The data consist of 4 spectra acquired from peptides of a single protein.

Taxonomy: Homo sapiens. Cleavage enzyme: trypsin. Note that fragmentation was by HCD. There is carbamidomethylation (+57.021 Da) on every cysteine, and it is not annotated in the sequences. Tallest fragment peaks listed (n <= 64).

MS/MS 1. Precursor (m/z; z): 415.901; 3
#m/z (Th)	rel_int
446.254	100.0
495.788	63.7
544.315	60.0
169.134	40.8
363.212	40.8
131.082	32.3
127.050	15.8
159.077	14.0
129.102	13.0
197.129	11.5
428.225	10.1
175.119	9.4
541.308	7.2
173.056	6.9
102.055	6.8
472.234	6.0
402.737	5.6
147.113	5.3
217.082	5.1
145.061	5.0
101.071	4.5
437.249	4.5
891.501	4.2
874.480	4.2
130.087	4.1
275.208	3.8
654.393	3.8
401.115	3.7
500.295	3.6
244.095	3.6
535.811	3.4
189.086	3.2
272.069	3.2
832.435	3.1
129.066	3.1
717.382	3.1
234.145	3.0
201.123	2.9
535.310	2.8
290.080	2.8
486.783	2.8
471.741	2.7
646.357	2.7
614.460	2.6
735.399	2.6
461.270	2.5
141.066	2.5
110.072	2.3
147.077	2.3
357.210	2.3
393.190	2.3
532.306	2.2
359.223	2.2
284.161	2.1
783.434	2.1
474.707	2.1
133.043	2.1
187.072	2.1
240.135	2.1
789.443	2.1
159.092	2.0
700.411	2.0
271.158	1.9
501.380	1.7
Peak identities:
  131.08 a2
  141.07 b2-H2O
  159.08 b2
  169.13 int PV-CO
  175.12 y1
  197.13 int PV
  201.12 int SL
  284.16 int PVS
  359.22 y6++
  363.21 y10+++
  402.74 y7++
  437.25 y8-H2O++
  446.25 y8++
  486.78 y9-H2O++
  495.79 y9++
  500.30 y4-NH3
  535.31 y10-H2O++
  535.81 y10-H2O++ isotope
  544.32 y10++
  700.41 y6-NH3
  874.48 y8-NH3
  891.50 y8
Peptide call: SAPVSSSLSVRR (99%)

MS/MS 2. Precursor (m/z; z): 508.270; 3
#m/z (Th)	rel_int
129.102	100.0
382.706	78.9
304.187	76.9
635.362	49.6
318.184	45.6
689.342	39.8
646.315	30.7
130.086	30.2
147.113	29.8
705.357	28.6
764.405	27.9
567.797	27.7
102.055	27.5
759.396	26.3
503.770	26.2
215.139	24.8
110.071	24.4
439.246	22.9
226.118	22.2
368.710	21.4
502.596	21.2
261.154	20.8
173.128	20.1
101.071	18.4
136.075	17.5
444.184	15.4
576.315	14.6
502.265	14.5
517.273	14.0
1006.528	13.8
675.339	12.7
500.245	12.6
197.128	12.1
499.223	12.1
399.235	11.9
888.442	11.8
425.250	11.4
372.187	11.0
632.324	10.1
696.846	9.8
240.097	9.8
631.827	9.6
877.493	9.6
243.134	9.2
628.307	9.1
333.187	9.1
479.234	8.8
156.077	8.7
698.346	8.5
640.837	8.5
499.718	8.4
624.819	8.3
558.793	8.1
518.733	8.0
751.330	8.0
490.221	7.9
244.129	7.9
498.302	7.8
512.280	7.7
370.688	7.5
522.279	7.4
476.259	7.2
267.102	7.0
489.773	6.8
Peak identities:
  101.07 Q immonium
  102.06 E immonium
  110.07 H immonium
  129.10 y1-H2O
  130.09 y1-NH3
  147.11 y1
  215.14 a2
  243.13 b2
  244.13 y2-NH3
  261.15 y2
  318.18 b5++
  372.19 y3-NH3
  382.71 b6++
  399.24 b3
  439.25 b7++
  498.30 b4
  500.25 y4-NH3
  502.27 prec-H2O+++
  502.60 prec-NH3+++
  503.77 b8++
  517.27 y4
  522.28 int ERVH
  558.79 b9-H2O++
  567.80 b9++
  628.31 y5-H2O
  631.83 b10++
  632.32 y10-NH3++
  635.36 b5
  640.84 y10++
  646.32 y5
  696.85 y11-NH3++
  705.36 y11++
  759.40 y6
  764.41 b6
  877.49 b7
  888.44 y7
  1006.53 b8
Peptide call: IERVHELEQQNK (99%)

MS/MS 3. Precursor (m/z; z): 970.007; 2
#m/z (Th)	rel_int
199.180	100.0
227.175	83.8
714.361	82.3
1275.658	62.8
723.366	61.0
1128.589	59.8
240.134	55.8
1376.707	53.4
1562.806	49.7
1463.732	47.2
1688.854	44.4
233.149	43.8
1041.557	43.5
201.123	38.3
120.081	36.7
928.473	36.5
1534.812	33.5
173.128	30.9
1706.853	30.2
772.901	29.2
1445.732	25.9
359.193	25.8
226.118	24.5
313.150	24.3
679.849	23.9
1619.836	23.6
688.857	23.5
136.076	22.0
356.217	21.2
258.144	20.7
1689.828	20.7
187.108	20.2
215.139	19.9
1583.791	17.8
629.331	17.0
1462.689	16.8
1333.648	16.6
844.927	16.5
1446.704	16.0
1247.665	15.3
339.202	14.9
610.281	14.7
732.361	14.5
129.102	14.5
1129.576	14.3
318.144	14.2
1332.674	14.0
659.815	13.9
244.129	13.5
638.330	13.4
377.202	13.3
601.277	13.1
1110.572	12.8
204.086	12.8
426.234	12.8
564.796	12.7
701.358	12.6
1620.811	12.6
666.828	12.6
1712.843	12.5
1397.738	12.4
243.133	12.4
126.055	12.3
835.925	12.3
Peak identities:
  120.08 F immonium
  173.13 int LS-CO
  187.11 int SV
  199.18 a2
  201.12 int LS
  215.14 y2-H2O
  226.12 int SVG-H2O
  227.18 b2
  233.15 y2
  240.13 int GSI-H2O
  243.13 int LE
  244.13 int SVG
  258.14 int GSI
  356.22 b3
  359.19 y4-H2O
  377.20 y4
  564.80 b10++
  629.33 b11-H2O++
  638.33 b11++
  679.85 b12-H2O++
  688.86 b12++
  723.37 b13-H2O++
  772.90 b14-H2O++
  844.93 b16-H2O++
  928.47 b8
  1041.56 b9
  1110.57 b10-H2O
  1128.59 b10
  1247.67 a11
  1275.66 b11
  1376.71 b12
  1397.74 y13
  1445.73 b13-H2O
  1446.70 b13-NH3
  1463.73 b13
  1534.81 a14
  1562.81 b14
  1583.79 y15
  1619.84 b15
  1688.85 b16-H2O
  1689.83 b16-NH3
  1706.85 b16
  1712.84 y16
Peptide call: LLEGEETRLSFTSVGSIT (99%)

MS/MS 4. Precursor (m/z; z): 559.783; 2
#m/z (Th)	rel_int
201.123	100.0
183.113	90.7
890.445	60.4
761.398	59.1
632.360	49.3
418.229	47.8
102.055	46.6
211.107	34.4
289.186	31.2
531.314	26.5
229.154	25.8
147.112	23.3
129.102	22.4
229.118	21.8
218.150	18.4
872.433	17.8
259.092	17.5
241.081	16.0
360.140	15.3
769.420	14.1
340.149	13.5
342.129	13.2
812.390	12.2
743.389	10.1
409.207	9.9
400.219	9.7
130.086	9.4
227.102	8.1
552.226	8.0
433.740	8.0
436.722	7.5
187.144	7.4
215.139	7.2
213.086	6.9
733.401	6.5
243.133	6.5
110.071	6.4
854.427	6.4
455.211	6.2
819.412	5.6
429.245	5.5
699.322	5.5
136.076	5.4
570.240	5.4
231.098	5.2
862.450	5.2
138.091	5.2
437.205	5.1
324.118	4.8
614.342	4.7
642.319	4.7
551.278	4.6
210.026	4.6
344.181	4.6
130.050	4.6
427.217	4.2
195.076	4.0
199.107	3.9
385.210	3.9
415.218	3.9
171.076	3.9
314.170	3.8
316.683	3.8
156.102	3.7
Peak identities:
  102.06 a1
  129.10 y1-H2O
  130.09 y1-NH3
  147.11 y1
  187.14 int TI-CO
  201.12 a2
  211.11 b2-H2O
  213.09 int ET-H2O
  215.14 int TI
  218.15 y2
  229.12 b2
  231.10 int ET
  241.08 int EE-H2O
  243.13 int IE
  259.09 int EE
  289.19 y3
  314.17 int IEA
  316.68 y6++
  340.15 b3-H2O
  342.13 int EET-H2O
  344.18 int ETI
  360.14 int EET
  385.21 int IEAA
  400.22 y4-H2O
  415.22 int TIEA
  418.23 y4
  436.72 y8-H2O++
  531.31 y5
  570.24 b5-H2O
  632.36 y6
  743.39 y7-H2O
  761.40 y7
  872.43 y8-H2O
  890.45 y8
Peptide call: EVEETIEAAK (99%)

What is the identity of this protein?
Neurofilament light polypeptide (NEFL, P07196).

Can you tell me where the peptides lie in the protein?
SAPVSSSLSVRR (44-55), IERVHELEQQNK (105-116), LLEGEETRLSFTSVGSIT (392-409), EVEETIEAAK (453-462).

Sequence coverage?
The peptides include 52 of the 543 residues of the protein (10%).